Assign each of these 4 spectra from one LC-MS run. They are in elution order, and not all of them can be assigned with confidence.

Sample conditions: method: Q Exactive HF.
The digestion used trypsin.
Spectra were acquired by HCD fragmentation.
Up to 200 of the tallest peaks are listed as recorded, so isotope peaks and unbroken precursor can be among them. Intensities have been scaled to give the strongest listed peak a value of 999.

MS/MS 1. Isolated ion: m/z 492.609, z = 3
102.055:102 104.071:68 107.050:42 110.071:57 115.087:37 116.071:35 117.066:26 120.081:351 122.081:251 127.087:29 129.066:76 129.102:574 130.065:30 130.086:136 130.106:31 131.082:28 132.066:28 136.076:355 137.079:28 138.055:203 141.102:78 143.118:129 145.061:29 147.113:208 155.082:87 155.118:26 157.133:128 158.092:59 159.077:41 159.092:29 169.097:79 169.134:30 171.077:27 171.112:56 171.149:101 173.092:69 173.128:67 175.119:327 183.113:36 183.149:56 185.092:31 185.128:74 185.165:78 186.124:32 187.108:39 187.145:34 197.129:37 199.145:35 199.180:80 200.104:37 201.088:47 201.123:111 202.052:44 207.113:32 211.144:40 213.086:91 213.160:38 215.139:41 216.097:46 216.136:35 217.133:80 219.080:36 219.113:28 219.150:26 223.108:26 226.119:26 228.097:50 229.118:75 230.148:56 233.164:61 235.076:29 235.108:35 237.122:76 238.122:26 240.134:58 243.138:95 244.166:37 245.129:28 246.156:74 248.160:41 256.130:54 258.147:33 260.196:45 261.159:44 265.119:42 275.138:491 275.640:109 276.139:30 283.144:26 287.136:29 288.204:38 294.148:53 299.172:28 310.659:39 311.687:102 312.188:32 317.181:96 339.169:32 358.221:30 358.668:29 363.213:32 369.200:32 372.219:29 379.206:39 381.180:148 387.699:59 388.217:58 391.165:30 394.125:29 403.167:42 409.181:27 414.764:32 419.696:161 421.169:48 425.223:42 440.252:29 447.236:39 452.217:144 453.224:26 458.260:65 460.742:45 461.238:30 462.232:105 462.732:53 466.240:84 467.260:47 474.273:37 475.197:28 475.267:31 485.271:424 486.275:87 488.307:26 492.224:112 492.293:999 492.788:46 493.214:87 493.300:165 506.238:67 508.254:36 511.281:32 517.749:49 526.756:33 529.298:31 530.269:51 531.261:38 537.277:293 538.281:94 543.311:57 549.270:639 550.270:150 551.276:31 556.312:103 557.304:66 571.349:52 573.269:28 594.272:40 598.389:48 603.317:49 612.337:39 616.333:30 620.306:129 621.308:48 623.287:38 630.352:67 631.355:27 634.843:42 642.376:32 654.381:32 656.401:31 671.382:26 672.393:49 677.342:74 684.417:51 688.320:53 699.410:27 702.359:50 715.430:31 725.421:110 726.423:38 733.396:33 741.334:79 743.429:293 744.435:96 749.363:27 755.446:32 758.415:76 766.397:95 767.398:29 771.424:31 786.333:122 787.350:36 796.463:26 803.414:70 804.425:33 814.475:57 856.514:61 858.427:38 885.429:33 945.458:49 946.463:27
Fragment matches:
147.11,y1
294.15,y2
381.18,y3
452.22,y4
549.27,y5
275.14,y5++
620.31,y6
310.66,y6++
733.40,y7
201.12,b2
458.26,b4
571.35,b5
672.39,b6
743.43,b7
372.22,b7++
856.51,b8
129.10,y1-H2O
130.09,y1-NH3
230.15,y2-CH4SO
276.14,y2-H2O
317.18,y3-CH4SO
388.22,y4-CH4SO
485.27,y5-CH4SO
531.26,y5-H2O
243.14,y5-CH4SO++
556.31,y6-CH4SO
183.11,b2-H2O
440.25,b4-H2O
654.38,b6-H2O
725.42,b7-H2O
363.21,b7-H2O++
173.13,a2
715.43,a7
240.13,internal-APA
256.13,internal-PAS
403.17,internal-PASM(+15.99)
102.06,imm(E)
130.11,y1-H2O M+1
275.64,y5++ M+1
453.22,y4 M+1
486.28,y5-CH4SO M+1
550.27,y5 M+1
551.28,y5 M+2
621.31,y6 M+1
726.42,b7-H2O M+1
744.44,b7 M+1
Putative IDs:
1. LSKEITALAPASM(+15.99)K: moderate
2. LSKELTALAPASM(+15.99)K: very low
The sequence fits with Ile and with Leu.

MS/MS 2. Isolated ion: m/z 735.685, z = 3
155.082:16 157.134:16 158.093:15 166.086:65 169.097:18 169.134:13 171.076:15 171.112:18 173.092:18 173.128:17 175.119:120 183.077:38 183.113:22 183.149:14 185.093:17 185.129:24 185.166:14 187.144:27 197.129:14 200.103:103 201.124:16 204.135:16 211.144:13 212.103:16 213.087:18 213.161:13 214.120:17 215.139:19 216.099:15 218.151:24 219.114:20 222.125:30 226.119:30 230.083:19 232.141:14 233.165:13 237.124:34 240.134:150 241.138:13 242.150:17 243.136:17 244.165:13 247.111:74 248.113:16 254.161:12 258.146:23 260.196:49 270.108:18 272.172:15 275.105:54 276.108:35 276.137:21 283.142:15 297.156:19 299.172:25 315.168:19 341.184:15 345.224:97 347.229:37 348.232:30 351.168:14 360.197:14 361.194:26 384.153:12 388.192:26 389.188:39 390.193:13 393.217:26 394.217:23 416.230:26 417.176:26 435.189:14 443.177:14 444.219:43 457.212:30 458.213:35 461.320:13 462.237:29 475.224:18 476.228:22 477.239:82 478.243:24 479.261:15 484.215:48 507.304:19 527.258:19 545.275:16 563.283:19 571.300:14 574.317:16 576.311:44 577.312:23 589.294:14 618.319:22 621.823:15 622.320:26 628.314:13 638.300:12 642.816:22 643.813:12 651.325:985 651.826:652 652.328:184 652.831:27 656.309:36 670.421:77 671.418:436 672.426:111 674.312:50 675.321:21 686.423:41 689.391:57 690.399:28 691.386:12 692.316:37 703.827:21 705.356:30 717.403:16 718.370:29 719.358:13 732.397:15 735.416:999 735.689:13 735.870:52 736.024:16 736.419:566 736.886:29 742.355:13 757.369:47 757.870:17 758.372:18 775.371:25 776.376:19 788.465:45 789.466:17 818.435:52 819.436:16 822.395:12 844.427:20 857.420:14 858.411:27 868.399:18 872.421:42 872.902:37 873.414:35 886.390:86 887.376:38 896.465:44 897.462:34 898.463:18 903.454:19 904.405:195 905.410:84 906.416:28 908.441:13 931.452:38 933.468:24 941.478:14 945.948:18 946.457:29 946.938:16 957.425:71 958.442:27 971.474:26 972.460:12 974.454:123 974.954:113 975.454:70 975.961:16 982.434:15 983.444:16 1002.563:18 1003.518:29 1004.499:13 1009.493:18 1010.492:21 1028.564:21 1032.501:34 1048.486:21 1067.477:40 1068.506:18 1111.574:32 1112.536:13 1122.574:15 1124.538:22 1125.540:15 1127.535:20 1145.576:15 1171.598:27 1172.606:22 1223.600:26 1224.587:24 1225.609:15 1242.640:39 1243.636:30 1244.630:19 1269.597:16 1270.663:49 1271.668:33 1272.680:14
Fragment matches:
175.12,y1
345.22,y3
618.32,y6
705.36,y7
818.44,y8
933.47,y9
1048.49,y10
651.33,y12++
757.37,y14++
872.42,y16++
945.95,y17++
974.45,y18++
258.15,b2
315.17,b3
462.24,b4
563.28,b5
692.32,b6
904.41,b8
158.09,y1-NH3
642.82,y12-NH3++
240.13,b2-H2O
297.16,b3-H2O
444.22,b4-H2O
545.28,b5-H2O
674.31,b6-H2O
886.39,b8-H2O
887.38,b8-NH3
983.44,b9-H2O
735.69,precursor+++
171.11,internal-VA
173.13,internal-LS-CO
183.11,internal-LS-H2O
185.09,internal-PD-CO
201.12,internal-LS
213.09,internal-PD
254.16,internal-PR
435.19,internal-GFTE
443.18,internal-TEPD
484.22,internal-DPRD
241.14,b2-H2O M+1
651.83,y12++ M+1
652.33,y12++ M+2
652.83,y12++ M+3
675.32,b6-H2O M+1
736.02,precursor+++ M+1
757.87,y14++ M+1
758.37,y14++ M+2
819.44,y8 M+1
905.41,b8 M+1
906.42,b8 M+2
946.46,y17++ M+1
974.95,y18++ M+1
975.45,y18++ M+2
975.96,y18++ M+3
Putative IDs:
1. EKGFTEPDPRDDLSGTDVAR: very high
Backbone bonds with an ion: 13 of 19; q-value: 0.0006; Stretches of unproven order: E1-K2, P7-D8, P9-R10, G15-D17, V18-A19

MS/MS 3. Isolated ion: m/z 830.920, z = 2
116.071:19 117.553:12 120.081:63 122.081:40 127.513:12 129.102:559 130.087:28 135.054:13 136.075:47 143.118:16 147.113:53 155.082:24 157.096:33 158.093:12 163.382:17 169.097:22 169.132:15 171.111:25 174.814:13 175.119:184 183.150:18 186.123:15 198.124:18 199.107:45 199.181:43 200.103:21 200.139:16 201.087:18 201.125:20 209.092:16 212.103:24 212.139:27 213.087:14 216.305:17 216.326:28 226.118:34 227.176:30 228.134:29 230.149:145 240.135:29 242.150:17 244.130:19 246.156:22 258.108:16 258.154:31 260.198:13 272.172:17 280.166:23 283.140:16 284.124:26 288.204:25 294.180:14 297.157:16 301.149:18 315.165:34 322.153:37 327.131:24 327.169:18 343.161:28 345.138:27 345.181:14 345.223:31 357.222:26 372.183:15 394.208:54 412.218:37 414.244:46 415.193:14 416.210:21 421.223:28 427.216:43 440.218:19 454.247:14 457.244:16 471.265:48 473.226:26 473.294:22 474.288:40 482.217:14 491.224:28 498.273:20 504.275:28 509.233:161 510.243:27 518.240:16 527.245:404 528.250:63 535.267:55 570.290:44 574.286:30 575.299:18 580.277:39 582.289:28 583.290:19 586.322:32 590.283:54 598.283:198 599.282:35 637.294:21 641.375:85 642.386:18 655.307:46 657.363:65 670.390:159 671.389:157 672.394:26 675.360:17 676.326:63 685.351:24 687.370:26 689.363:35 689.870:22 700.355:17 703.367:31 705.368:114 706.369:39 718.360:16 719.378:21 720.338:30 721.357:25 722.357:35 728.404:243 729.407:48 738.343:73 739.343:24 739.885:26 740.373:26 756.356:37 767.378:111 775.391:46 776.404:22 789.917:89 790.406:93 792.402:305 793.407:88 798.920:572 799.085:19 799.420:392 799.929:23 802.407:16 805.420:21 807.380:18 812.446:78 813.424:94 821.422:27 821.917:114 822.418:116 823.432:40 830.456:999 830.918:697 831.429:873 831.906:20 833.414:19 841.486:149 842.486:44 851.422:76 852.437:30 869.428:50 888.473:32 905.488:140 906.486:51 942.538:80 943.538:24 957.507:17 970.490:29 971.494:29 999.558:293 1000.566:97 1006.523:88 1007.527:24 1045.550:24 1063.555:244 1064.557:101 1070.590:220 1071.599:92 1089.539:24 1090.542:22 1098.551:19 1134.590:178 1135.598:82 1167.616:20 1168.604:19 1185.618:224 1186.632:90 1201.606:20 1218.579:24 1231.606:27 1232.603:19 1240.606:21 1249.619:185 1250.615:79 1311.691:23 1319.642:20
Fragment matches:
175.12,y1
322.15,y2
421.22,y3
535.27,y4
705.37,y6
792.40,y7
905.49,y8
1006.52,y9
1063.56,y10
1134.59,y11
1249.62,y12
689.36,y13++
739.89,y14++
284.12,b3
412.22,b4
527.25,b5
598.28,b6
655.31,b7
756.36,b8
869.43,b9
1240.61,b13
158.09,y1-NH3
258.15,y2-CH4SO
357.22,y3-CH4SO
471.27,y4-CH4SO
518.24,y4-NH3
641.38,y6-CH4SO
728.40,y7-CH4SO
841.49,y8-CH4SO
942.54,y9-CH4SO
999.56,y10-CH4SO
1045.55,y10-H2O
1070.59,y11-CH4SO
1185.62,y12-CH4SO
1231.61,y12-H2O
657.36,y13-CH4SO++
394.21,b4-H2O
509.23,b5-H2O
580.28,b6-H2O
637.29,b7-H2O
738.34,b8-H2O
851.42,b9-H2O
155.08,a2
570.29,a6
798.92,precursor-CH4SO++
821.92,precursor-H2O++
830.92,precursor++
315.17,internal-KDA
345.14,internal-DAGT
416.21,internal-ATKD
528.25,b5 M+1
599.28,b6 M+1
689.87,y13++ M+1
706.37,y6 M+1
729.41,y7-CH4SO M+1
739.34,b8-H2O M+1
793.41,y7 M+1
799.42,precursor-CH4SO++ M+1
799.93,precursor-CH4SO++ M+2
822.42,precursor-H2O++ M+1
842.49,y8-CH4SO M+1
906.49,y8 M+1
943.54,y9-CH4SO M+1
1000.57,y10-CH4SO M+1
1007.53,y9 M+1
1064.56,y10 M+1
1071.60,y11-CH4SO M+1
1135.60,y11 M+1
1232.60,y12-H2O M+1
1250.62,y12 M+1
Putative IDs:
1. (-17.03)-QATKDAGTISGLNVM(+15.99)R: very high
Backbone bonds with an ion: 13 of 15; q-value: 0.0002; Protein: Uncharacterized protein (PANT1444_LOCUS8548, A0A7S0EII7); Stretches of unproven order: Q1-A2, G11-L12

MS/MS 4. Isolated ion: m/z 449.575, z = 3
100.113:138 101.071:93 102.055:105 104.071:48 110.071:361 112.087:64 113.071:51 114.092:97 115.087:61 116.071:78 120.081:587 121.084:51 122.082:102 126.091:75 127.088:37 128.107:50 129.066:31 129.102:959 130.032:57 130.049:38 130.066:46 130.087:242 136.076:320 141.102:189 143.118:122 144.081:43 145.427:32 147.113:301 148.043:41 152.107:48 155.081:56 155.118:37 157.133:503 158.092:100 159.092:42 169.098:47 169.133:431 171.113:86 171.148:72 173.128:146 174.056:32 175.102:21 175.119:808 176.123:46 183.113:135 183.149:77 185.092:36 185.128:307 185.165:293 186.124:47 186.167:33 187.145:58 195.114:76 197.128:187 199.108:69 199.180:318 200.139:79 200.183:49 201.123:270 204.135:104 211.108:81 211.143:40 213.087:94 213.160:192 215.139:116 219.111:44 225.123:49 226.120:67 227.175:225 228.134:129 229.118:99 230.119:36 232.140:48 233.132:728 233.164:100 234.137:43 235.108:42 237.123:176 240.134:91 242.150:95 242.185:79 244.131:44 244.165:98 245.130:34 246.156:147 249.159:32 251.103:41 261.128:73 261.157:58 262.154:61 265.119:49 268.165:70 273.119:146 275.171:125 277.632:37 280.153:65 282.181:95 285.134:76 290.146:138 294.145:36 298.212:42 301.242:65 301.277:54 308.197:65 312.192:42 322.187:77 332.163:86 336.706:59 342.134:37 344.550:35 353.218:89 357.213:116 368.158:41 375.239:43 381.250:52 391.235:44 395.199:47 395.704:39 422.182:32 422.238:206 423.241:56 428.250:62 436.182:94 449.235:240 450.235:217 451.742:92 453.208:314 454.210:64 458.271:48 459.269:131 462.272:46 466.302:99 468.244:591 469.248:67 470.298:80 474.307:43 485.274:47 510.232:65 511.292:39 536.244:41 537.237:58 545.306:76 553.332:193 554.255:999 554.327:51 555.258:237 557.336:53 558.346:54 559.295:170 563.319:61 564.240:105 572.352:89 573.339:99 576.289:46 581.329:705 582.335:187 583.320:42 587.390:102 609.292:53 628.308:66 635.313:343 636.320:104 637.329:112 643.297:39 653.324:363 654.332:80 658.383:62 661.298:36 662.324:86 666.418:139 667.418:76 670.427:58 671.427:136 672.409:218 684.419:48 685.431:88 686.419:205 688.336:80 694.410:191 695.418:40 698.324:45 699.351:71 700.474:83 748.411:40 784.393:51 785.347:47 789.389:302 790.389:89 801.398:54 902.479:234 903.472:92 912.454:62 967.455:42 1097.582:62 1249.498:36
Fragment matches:
147.11,y1
204.14,y2
275.17,y3
422.24,y4
559.30,y5
280.15,y5++
688.34,y6
789.39,y7
395.20,y7++
902.48,y8
451.74,y8++
261.13,b2
332.16,b3
129.10,y1-H2O
130.09,y1-NH3
186.12,y2-H2O
197.13,b2-CH4SO
268.17,b3-CH4SO
381.25,b4-CH4SO
233.13,a2
298.21,internal-IAI
368.16,internal-TEH
102.06,imm(E)
110.07,imm(H)
120.08,imm(F)
121.08,imm(F) M+1
234.14,a2 M+1
395.70,y7++ M+1
423.24,y4 M+1
790.39,y7 M+1
Putative IDs:
1. M(+15.99)IAILTEHFAGK: very high
Backbone bonds with an ion: 10 of 11; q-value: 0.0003; Stretches of unproven order: M1-I2